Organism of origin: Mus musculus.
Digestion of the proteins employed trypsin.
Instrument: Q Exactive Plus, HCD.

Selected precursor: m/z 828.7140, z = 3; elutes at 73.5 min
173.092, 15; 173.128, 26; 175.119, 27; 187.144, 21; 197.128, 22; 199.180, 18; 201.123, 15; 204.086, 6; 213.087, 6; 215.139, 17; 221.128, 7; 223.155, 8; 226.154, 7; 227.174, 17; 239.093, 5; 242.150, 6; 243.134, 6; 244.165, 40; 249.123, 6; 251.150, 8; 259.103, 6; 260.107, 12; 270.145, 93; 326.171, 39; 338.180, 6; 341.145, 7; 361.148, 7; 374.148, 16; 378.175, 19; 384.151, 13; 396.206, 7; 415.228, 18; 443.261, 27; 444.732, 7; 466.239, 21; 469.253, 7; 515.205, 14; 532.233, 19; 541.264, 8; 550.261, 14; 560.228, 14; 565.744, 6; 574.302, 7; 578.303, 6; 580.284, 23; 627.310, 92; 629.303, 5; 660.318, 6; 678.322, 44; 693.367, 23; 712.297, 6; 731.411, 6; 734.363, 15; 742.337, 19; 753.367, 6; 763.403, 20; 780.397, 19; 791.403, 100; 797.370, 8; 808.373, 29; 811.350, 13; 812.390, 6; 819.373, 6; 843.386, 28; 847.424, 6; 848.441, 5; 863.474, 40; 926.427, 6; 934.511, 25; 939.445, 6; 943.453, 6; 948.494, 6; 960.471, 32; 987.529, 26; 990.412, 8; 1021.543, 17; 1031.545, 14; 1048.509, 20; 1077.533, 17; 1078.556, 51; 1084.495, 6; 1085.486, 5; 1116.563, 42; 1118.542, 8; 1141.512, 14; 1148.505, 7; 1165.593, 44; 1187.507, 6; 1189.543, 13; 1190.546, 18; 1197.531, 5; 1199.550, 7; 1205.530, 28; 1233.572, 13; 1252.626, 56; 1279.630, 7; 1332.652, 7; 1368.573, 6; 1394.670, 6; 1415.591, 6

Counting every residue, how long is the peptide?
It has 23 residues.

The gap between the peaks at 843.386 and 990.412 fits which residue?
Gap: 147.026 | Match: methionine (M) with oxidation | Residue mass: 147.035

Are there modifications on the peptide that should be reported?
Yes, the following: oxidation on M15.

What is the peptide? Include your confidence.
HISPDQLPVEYGGTM(+15.99)TDPDGNPK 0.99

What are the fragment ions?
223.155 = a(2); 226.154 = y(2)-H2O; 244.165 = y(2); 251.150 = b(2); 326.171 = int. PVE; 338.180 = b(3); 341.145 = int. PDQ; 384.151 = int. PDGN; 396.206 = b(7)++; 415.228 = y(4); 444.732 = b(8)++; 550.261 = b(5); 565.744 = y(11)-H2O++; 627.310 = y(6); 660.318 = b(6)-H2O; 678.322 = b(6); 742.337 = y(7); 791.403 = b(7); 812.390 = b(15)-H2O++; 843.386 = y(8); 987.529 = b(9); 990.412 = y(9); 1084.495 = y(11)-CH4SO; 1116.563 = b(10); 1141.512 = y(12)-CH4SO; 1148.505 = y(11); 1187.507 = y(12)-H2O; 1279.630 = b(11); 1368.573 = y(13)

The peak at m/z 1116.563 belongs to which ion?
Peak at m/z 1116.563, assigned b(10): the first 10 residues (HISPDQLPVE), charge 1+.

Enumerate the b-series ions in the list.
b2, b3, b5, b6, b7, b8, b9, b10 and b11.

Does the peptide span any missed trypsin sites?
No, none.

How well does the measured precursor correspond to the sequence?
The mass error is -2.9 ppm, as the calculated m/z is 828.7164.